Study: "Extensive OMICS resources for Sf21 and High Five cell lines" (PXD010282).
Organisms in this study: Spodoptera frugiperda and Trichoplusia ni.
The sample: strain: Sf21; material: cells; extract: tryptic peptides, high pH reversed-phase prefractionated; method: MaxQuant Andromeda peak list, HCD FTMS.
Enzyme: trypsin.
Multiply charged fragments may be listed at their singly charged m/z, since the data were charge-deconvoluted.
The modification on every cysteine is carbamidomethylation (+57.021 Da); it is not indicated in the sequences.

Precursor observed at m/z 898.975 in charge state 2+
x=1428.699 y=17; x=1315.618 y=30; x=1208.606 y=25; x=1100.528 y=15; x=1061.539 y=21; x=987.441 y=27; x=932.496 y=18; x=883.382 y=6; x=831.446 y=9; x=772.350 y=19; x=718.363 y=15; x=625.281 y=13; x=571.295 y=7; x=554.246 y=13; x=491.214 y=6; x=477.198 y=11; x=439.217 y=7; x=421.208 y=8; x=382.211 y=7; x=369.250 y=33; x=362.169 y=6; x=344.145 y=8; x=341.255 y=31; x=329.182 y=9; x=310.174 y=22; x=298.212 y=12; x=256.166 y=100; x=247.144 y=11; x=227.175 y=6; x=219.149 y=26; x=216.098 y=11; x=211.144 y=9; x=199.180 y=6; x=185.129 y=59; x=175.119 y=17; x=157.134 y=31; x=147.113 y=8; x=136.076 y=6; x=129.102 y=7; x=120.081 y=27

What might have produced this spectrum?
1) LAAIISQLSQFADEYK (near certain)

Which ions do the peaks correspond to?
b3 at 256.166 | b2 at 185.129 | b4 at 369.250 | a2 at 157.134 | a4 at 341.255 | y11 at 1315.618 | immonium F at 120.081 | y8 at 987.441 | y2 at 310.174 | y6 at 772.350 | y12 at 1428.699 | y9 at 1100.528 | y4 at 554.246 | y5 at 625.281 | internal AII at 298.212 | internal SQ at 216.098 | internal ISQ at 329.182 | y1 at 147.113 | y3-H2O at 421.208 | y1-H2O at 129.102 | y3 at 439.217 | internal II-CO at 199.180 | y7-NH3 at 883.382 | immonium Y at 136.076 | internal II at 227.175

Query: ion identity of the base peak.
The signal at m/z 256.166 is annotated b3: the first 3 residues (LAA), charge 1+.